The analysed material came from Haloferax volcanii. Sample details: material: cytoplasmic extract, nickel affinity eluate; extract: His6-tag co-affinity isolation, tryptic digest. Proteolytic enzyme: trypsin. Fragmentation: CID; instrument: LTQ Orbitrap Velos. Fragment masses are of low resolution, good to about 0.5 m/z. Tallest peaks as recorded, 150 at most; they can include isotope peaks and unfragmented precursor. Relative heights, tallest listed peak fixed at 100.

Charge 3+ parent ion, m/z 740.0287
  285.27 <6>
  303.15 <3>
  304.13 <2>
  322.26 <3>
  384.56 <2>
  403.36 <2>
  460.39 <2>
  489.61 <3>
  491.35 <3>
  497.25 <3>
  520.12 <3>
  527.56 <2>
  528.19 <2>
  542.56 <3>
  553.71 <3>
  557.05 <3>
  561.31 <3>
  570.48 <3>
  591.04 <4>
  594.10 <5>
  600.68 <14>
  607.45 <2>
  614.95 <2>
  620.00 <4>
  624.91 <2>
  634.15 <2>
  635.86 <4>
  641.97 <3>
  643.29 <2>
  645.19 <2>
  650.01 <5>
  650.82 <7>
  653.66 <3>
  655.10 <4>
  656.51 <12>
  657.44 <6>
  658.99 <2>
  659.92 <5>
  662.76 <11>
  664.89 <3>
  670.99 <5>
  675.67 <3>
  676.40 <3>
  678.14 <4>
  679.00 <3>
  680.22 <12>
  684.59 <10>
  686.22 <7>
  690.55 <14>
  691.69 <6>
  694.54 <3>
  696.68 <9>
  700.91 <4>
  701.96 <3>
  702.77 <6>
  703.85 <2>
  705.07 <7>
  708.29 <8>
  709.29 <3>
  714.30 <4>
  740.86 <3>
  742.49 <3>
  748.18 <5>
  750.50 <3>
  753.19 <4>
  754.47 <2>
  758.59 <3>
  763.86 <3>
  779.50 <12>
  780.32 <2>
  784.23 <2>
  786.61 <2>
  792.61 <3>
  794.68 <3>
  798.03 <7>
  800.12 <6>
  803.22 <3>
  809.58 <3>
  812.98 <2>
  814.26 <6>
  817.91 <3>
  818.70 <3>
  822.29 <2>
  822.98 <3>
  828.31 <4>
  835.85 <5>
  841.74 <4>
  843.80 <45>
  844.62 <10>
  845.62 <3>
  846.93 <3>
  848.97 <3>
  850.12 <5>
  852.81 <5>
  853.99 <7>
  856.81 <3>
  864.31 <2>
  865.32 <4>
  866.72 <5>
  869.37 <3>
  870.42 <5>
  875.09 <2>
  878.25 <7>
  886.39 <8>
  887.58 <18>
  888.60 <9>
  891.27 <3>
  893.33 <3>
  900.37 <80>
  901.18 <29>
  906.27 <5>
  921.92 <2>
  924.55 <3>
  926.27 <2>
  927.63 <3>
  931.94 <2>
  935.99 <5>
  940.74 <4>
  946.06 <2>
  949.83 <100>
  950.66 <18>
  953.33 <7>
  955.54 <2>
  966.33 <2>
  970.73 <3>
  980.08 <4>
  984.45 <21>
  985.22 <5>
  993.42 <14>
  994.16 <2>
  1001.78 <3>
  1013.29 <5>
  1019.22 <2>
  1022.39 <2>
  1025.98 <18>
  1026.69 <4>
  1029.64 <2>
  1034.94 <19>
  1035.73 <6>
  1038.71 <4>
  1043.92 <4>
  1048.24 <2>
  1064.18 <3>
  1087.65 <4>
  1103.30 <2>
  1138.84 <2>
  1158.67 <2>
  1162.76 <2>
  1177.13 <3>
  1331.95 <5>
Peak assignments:
m/z 600.68: b16+++
m/z 680.22: b12++
m/z 843.80: b15++
m/z 900.37: b16++
m/z 949.83: b17++
m/z 984.45: b18-NH3++ or b18-H2O++
m/z 993.42: b18++
m/z 1034.94: b19-H2O++ or b19-NH3++
ID: [-17.0265]-QIGSDHELSHRDVVEIVSTN, good
PTMs: cyclisation to pyroglutamate on the N-terminus; Theoretical neutral mass: 2217.0662 Da; Share of listed intensity explained: 32%; Observed mass: 2217.064 Da; Order not fixed by the main ion series: Q1-D12, V13-E15, T19-N20